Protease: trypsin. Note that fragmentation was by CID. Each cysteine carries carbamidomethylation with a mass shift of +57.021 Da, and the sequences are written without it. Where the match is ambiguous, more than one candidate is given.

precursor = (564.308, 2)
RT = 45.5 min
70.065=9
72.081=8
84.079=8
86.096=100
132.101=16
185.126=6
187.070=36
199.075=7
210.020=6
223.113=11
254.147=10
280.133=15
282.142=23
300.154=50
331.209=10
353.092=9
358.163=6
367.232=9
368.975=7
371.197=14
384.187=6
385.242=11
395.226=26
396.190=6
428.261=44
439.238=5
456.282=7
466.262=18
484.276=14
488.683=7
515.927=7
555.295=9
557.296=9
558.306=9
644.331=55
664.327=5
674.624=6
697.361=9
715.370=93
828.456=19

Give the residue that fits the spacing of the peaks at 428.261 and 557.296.
Delta = 129.035; match: glutamate (E) (residue mass 129.043).

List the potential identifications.
1) EGLLASEPVGR (confident)

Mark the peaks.
  331.209 y3 +VGR
  428.261 y4 +P
  557.296 y5 +E
  644.331 y6 +S
  715.370 y7 +A
  828.456 y8 +L
  187.070 b2 +EG
  300.154 b3 +L
  484.276 b5 +LA
  697.361 y7-18
  282.142 b3-18
  395.226 b4-18
  466.262 b5-18
  456.282 a5
  555.295 parent-18(2+)
  185.126 int(LA)
  254.147 int(PVG)
  385.242 int(LLAS)
  70.065 imm P
  72.081 imm V
  86.096 imm L/I

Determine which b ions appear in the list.
b2, b3 and b5.

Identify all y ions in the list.
y3, y4, y5, y6, y7 and y8.

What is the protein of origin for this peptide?
3-oxoacyl-ACP reductase (fabG3, I3R4S0), residues 206 to 216.

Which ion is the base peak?
The peak at m/z 86.096 is assigned to imm L/I, which represents the immonium ion of leucine or isoleucine.